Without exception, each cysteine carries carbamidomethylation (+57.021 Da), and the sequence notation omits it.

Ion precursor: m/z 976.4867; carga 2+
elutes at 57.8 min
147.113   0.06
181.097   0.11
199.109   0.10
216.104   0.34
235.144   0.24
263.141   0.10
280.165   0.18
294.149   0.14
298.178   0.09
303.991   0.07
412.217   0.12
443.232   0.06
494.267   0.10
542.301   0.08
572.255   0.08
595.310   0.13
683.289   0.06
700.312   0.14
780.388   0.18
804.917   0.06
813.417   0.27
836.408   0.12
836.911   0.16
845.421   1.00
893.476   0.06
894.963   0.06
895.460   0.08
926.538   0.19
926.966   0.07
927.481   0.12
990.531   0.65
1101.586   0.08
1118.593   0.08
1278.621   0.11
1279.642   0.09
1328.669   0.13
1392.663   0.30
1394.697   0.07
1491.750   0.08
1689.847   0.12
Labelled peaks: y1+ (147.113) | int PT-H2O (181.097) | int PT (199.109) | a2+ (235.144) | b2+ (263.141) | int PTV-H2O (280.165) | y2+ (294.149) | int PTV (298.178) | b4-H2O+ (443.232) | y4+ (494.267) | b5-H2O+ (542.301) | int PTVNC (572.255) | y5+ (595.310) | int PTVNCQ (700.312) | y7+ (780.388) | y15-H2O++ (836.408) | y15-NH3++ (836.911) | y15++ (845.421) | y8+ (893.476) | y9-CH4SO+ (926.538) | y16++ (926.966) | y9+ (990.531) | y10+ (1118.593) | y11+ (1278.621) | y12-CH4SO+ (1328.669) | y12+ (1392.663) | y13+ (1491.750) | y15+ (1689.847)
Proposed peptide: VYPTVNCQPLGQTSLM[Oxidation]K (near certain)
Bond coverage: 13 of 16; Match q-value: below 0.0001; Precursor neutral mass: 1950.959 Da; Order taken from the database: P3-T4, G11-Q12, S14-L15

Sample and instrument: Organism: Bos taurus. The sample: material: testes parenchyma. The proteins had been digested by trypsin. These are HCD spectra acquired on Q Exactive.